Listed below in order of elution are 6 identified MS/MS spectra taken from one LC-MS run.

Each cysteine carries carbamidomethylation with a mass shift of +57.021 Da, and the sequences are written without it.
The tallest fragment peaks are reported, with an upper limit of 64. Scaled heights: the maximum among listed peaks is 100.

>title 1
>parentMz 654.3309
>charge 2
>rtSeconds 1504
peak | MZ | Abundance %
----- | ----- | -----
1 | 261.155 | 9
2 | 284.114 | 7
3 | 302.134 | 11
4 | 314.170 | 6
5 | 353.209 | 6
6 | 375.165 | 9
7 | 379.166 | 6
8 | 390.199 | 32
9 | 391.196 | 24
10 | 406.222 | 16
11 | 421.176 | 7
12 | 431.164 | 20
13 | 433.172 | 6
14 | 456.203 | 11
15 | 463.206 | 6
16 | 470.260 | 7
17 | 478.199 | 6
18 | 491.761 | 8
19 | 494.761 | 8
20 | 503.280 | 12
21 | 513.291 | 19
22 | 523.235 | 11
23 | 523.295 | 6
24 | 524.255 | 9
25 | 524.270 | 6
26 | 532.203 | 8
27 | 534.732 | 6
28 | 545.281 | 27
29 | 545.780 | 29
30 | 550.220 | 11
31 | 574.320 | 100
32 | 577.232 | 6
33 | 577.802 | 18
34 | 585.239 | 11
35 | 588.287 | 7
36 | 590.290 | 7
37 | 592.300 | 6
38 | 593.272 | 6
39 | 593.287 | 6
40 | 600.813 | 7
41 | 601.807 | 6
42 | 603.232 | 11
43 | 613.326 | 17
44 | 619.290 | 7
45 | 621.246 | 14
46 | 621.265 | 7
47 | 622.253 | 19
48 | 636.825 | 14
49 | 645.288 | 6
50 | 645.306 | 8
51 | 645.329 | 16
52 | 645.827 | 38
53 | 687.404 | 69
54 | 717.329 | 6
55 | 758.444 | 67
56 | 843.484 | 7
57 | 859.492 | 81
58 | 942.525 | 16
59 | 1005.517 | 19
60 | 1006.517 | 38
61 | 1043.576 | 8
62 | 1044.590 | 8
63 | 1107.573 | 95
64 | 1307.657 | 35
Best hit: AETM[+15.9949]TAIAIEGGK
Estimated confidence: very strong
Modifications: oxidation on M4
Calculated mass: 1306.6439 Da
Species: Caulobacter vibrioides
Neutral mass: 1306.647 Da
Matched peaks: y3 at 261.155, y4 at 390.199, y5 at 503.280, y6 at 574.320, y7 at 687.404, y8 at 758.444, y9 at 859.492, y10 at 1006.517, y11 at 1107.573, b3 at 302.134, b5 at 550.220, b6 at 621.246, y10-CH4SO at 942.525, y10-H2O++ at 494.761, y11-CH4SO at 1043.576, y11-H2O++ at 545.281, y11-NH3++ at 545.780, b4-H2O at 431.164, b5-H2O at 532.203, b6-H2O at 603.232, prec-H2O++ at 645.329, prec-NH3++ at 645.827, prec at 1307.657, AIE internal at 314.170, TM[+15.9949]TA internal at 421.176

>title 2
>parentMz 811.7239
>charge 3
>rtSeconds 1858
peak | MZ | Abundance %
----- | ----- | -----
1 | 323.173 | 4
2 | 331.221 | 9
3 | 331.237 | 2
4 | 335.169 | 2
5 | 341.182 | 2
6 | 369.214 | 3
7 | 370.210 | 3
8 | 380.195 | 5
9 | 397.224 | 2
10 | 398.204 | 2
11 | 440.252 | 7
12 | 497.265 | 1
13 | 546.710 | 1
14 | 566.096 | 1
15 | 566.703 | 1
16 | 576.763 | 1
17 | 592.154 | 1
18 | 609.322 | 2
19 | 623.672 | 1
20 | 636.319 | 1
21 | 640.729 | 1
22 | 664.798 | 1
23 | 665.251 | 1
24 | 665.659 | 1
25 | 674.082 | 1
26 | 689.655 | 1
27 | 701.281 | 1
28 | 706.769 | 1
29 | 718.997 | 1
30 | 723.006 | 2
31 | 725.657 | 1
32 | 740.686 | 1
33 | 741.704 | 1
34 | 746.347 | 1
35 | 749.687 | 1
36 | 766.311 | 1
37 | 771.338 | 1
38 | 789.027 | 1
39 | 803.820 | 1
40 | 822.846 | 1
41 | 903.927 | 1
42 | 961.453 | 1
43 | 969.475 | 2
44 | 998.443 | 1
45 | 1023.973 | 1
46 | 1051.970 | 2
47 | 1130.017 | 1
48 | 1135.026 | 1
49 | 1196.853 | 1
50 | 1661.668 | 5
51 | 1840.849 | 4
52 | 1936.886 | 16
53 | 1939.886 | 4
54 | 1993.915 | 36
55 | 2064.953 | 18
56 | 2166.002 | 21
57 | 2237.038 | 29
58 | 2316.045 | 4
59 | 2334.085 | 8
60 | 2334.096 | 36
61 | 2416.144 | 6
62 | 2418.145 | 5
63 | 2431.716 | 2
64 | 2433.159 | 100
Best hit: VPATAGPTYVSTHGSPWDYDRR
Estimated confidence: strong
Modifications: none
Calculated mass: 2432.1509 Da
Species: Caulobacter vibrioides
Neutral mass: 2432.150 Da
Matched peaks: y2 at 331.221, y16 at 1936.886, y17 at 1993.915, y18 at 2064.953, y19 at 2166.002, y20 at 2237.038, y20+++ at 746.347, y21 at 2334.085, b4 at 369.214, b5 at 440.252, b6 at 497.265, b20++ at 1051.970, b21++ at 1130.017, y18-H2O++ at 1023.973, y21-H2O at 2316.045, b18-H2O++ at 903.927, prec at 2433.159, PATA internal at 341.182, PATAG internal at 398.204

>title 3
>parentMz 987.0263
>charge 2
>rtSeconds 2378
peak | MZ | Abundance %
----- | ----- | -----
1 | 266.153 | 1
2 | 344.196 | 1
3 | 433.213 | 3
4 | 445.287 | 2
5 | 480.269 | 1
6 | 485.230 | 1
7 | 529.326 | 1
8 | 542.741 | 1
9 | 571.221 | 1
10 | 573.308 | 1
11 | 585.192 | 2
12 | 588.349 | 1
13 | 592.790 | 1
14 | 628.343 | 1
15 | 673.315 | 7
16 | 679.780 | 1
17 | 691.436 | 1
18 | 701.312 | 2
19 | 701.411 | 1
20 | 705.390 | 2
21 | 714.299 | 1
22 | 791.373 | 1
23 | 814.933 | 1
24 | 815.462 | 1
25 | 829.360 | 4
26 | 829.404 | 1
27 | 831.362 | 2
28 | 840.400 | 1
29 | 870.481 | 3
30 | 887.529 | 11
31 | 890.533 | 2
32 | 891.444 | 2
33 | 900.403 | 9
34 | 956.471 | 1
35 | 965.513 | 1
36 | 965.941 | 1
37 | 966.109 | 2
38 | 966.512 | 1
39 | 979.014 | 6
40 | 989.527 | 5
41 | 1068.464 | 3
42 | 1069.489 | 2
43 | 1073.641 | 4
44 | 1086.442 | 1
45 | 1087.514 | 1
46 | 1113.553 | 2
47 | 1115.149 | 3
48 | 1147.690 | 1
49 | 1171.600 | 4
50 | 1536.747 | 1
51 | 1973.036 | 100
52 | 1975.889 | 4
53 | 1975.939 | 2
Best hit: MTLSMHQASVPVFVQGLK
Estimated confidence: strong
Modifications: none
Calculated mass: 1972.0274 Da
Species: Caulobacter vibrioides
Neutral mass: 1972.038 Da
Matched peaks: y8 at 887.529, y10 at 1073.641, y13++ at 705.390, b4 at 433.213, b6 at 701.312, b7 at 829.360, b8 at 900.403, y12-NH3++ at 628.343, b10-NH3 at 1069.489, a6 at 673.315, prec at 1973.036

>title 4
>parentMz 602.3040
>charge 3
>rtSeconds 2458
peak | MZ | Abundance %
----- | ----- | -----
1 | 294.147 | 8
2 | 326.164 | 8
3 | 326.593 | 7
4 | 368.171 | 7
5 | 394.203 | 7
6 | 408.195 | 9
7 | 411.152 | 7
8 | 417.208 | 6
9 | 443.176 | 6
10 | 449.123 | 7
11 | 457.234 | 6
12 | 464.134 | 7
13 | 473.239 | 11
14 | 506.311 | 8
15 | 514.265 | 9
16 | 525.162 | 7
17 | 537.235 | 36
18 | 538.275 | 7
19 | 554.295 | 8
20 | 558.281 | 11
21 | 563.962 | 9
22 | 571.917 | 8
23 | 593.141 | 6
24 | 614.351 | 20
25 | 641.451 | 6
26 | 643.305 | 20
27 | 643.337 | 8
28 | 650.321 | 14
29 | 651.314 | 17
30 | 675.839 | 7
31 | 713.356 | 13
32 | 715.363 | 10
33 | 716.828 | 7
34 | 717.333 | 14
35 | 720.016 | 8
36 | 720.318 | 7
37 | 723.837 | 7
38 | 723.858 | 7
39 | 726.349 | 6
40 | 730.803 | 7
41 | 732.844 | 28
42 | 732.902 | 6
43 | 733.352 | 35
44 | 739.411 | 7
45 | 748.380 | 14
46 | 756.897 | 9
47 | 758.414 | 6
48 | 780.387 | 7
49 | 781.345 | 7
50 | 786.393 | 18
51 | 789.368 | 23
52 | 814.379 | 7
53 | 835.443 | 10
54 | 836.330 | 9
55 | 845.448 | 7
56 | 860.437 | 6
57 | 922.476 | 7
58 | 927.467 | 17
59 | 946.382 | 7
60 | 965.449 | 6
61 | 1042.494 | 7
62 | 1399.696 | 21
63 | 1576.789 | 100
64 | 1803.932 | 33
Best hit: DILDAGRDWIIENM[+15.9949]K
Estimated confidence: very strong
Modifications: oxidation on M14
Calculated mass: 1803.8825 Da
Species: Caulobacter vibrioides
Neutral mass: 1803.890 Da
Matched peaks: y2 at 294.147, y3 at 408.195, y4 at 537.235, y5 at 650.321, y13 at 1576.789, y14++ at 845.448, y14+++ at 563.962, b4 at 457.234, b9 at 1042.494, y4-CH4SO at 473.239, y12-CH4SO at 1399.696, y12-NH3++ at 723.837, y13-NH3++ at 780.387

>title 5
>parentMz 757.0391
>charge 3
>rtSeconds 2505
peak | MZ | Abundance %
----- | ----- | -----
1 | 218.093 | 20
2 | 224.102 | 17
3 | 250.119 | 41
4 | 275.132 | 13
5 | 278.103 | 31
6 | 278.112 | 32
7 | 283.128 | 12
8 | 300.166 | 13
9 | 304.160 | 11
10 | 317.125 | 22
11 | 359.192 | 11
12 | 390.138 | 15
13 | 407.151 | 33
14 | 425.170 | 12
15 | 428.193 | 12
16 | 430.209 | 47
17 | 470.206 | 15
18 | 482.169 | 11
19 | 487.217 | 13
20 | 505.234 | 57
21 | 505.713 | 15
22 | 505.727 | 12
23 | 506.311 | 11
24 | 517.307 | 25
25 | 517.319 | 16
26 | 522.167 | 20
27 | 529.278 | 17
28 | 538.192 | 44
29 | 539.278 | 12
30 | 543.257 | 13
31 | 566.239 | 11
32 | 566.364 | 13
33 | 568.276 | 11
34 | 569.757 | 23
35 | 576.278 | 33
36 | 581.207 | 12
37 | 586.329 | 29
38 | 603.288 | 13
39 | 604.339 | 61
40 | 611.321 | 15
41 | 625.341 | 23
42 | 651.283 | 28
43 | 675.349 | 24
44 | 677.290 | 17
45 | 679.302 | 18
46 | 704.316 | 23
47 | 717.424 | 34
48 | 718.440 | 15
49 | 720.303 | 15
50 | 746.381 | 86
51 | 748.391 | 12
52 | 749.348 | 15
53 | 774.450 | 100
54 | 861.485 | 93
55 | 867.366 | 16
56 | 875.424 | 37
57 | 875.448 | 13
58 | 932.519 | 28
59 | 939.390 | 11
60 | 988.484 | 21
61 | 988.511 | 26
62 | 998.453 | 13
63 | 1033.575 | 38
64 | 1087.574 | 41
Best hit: NYEMLSEAAGAVTASGISTVAAR
Estimated confidence: very strong
Modifications: none
Calculated mass: 2268.1056 Da
Species: Caulobacter vibrioides
Neutral mass: 2268.095 Da
Matched peaks: y5 at 517.307, y6 at 604.339, y7 at 717.424, y8 at 774.450, y9 at 861.485, y10 at 932.519, y11 at 1033.575, b2 at 278.112, b3 at 407.151, b4 at 538.192, b5 at 651.283, b7 at 867.366, y3-NH3 at 300.166, y6-H2O at 586.329, b6-H2O at 720.303, a2 at 250.119, VTAS internal at 359.192

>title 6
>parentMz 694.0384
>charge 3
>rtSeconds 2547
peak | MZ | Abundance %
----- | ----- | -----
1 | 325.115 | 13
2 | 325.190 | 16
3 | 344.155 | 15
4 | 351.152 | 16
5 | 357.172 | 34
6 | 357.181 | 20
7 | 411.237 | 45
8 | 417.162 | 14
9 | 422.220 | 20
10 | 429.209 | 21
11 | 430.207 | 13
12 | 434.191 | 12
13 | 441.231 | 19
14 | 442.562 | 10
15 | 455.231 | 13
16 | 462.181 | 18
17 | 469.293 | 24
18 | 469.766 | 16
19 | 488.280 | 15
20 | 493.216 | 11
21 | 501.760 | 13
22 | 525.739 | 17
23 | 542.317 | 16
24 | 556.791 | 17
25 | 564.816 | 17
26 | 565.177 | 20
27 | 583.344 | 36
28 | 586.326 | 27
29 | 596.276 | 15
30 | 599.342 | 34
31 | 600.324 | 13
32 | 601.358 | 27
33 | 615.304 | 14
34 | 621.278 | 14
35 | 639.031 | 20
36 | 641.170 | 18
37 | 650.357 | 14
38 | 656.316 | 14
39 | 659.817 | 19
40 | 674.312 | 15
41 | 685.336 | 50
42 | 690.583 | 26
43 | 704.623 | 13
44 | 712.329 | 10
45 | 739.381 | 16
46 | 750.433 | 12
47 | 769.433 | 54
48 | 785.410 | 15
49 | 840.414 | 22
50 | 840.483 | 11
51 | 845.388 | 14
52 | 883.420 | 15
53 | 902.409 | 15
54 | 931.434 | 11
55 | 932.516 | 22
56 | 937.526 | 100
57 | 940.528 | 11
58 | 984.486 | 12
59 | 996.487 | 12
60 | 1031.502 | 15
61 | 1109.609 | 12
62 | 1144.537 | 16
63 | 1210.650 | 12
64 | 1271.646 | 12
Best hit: VEQIIMGCVLPAGLGQAPAR
Estimated confidence: strong
Modifications: only the fixed ones
Calculated mass: 2079.0969 Da
Species: Caulobacter vibrioides
Neutral mass: 2079.093 Da
Matched peaks: y8 at 769.433, y9 at 840.483, y10 at 937.526, b3 at 357.181, b5 at 583.344, b8 at 931.434

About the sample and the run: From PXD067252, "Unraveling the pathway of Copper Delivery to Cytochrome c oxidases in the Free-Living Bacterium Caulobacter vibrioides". Biological source: Caulobacter vibrioides NA1000. Sample details: strain: NA1000; material: whole cells. The protein sample was treated with trypsin for digestion. Mass spectrometer used: timsTOF Pro.